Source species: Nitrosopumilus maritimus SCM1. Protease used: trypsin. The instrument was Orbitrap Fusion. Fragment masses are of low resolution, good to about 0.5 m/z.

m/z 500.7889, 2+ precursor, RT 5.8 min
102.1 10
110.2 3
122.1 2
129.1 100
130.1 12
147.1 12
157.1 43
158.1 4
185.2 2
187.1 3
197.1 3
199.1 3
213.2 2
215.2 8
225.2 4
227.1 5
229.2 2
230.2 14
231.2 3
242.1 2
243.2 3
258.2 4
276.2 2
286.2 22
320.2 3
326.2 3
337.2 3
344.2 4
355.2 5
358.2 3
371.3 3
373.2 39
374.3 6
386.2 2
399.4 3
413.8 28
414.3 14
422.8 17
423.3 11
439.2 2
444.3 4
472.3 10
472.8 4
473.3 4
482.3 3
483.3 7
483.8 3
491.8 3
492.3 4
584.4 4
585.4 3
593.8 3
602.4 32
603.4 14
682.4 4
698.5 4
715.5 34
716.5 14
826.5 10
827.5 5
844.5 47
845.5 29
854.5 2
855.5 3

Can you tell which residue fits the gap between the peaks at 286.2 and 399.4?
A gap of 113.2 fits leucine or isoleucine (L/I), residue mass 113.1.

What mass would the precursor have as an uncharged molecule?
999.563 Da, found by subtracting 1.00728 from the m/z and multiplying the difference by 2.

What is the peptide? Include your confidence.
GVEITKPEK 99%

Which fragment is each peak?
ion	m/z
y1	147.1
y2	276.2
y3	373.2
y5	602.4
y6	715.5
y6 2+	358.2
y7	844.5
y7 2+	422.8
b2	157.1
b3	286.2
b4	399.4
b8	854.5
y3-H2O	355.2
y5-H2O	584.4
y6-NH3	698.5
y7-H2O 2+	413.8
b5-H2O	482.3
a2	129.1
a4	371.3
y8 2+ or a5	472.3
y7-H2O or a8	826.5
p-H2O 2+	491.8
y3 M+1	374.3
y5 M+1	603.4
y6 M+1	716.5
y7 M+1	845.5

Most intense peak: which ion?
The ion a2 accounts for m/z 129.1: the first 2 residues (GV), charge 1+, minus CO.

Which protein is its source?
Glyoxalase/bleomycin resistance protein/dioxygenase (Nmar_1439, A9A3S3), residues 101 to 109.

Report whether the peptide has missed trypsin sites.
No missed sites.

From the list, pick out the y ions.
y1, y2, y3, y5, y6 and y7.